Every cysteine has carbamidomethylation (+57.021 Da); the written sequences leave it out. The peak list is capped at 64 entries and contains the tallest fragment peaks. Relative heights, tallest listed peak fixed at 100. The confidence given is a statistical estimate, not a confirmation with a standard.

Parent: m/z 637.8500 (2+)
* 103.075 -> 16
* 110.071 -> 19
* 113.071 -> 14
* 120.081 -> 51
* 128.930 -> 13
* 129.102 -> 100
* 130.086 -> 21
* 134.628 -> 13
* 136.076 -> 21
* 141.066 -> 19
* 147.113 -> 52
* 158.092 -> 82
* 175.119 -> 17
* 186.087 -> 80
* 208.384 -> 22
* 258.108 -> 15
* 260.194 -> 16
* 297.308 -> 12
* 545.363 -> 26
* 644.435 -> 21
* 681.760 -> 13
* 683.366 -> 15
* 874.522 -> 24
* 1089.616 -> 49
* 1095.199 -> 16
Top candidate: NASQETVATILK
P(correct): 99%
Alternatives: none found
Modifications: none; Chemical formula: C54H95N15O20; Theoretical neutral mass: 1273.6878 Da; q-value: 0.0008; Taxon: Homo sapiens; Neutral mass: 1273.685 Da
Peak annotations: y(1) 147.113, y(2) 260.194, y(5) 545.363, y(6) 644.435, y(8) 874.522, y(10) 1089.616, b(2) 186.087, y(1)-H2O 129.102, y(1)-NH3 130.086, a(2) 158.092, int. QE 258.108

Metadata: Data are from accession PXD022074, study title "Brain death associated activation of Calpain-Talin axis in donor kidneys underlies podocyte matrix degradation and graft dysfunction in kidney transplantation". The biological material was derived from Homo sapiens. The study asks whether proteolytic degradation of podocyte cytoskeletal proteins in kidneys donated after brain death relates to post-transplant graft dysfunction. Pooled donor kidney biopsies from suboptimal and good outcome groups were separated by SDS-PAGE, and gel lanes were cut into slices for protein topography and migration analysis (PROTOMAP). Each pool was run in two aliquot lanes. Conditions of this sample: run type: fraction series; material: kidney cortex biopsy, pooled; fraction: gel slice 05. The protease used was trypsin. Instrument for these spectra: Q Exactive HF.